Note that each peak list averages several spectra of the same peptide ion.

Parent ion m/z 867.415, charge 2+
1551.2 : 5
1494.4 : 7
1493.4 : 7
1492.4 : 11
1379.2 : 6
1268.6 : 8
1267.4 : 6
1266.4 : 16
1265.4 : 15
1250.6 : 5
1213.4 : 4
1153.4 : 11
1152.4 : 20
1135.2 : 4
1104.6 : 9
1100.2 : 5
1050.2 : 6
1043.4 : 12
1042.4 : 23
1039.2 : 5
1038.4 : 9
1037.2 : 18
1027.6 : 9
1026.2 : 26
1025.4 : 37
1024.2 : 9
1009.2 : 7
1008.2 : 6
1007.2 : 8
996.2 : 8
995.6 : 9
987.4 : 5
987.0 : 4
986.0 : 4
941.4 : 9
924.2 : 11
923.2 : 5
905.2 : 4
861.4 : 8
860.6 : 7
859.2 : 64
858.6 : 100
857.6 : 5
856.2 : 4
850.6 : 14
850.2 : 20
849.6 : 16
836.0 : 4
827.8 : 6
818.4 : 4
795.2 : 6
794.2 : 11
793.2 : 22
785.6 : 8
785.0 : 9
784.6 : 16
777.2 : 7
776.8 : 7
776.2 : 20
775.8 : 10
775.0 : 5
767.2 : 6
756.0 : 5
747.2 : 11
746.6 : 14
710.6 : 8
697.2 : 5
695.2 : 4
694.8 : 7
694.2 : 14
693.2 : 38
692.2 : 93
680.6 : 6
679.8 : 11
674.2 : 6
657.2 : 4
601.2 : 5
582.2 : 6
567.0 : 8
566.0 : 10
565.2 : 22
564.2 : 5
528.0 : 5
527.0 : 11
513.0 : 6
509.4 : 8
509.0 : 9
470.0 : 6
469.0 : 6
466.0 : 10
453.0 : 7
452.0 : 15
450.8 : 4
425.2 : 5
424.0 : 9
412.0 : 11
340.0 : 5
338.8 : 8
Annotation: 466.0 -> y4, 692.2 -> y6 +PE, 793.2 -> y7 +T, 1037.2 -> y9 +DE, 1152.4 -> y10 +D, 1265.4 -> y11 +I, 747.2 -> y13^2 +NI, 582.2 -> b5, 697.2 -> b6 +D, 941.4 -> b8 +DE, 1042.4 -> b9 +T, 1268.6 -> b11 +PE, 785.0 -> b14^2 +GKD, 674.2 -> y6-H2O, 776.2 -> y7-NH3, 905.2 -> y8-NH3, 564.2 -> b5-H2O, 565.2 -> b5-NH3, 1025.4 -> b9-NH3, 1250.6 -> b11-H2O, 858.6 -> parent-H2O^2, 859.2 -> parent-NH3^2, 693.2 -> y6 isotope, 794.2 -> y7 isotope, 1043.4 -> b9 isotope, 1153.4 -> y10 isotope
Peptide call: QINIIDDETPEGKDF (99%)
Modified residues: none | Molecular formula: C75H116N18O29 | Calculated monoisotopic mass: 1732.8156 Da | Share of listed intensity explained: 51% | Order not shown by the fragments: Q1-I2, N3-I4, D7-E8, P10-E11, G12-D14

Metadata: The sample under study is from Danio rerio. Precursors were fragmented using CID. Fragment m/z values are accurate only to about 0.5.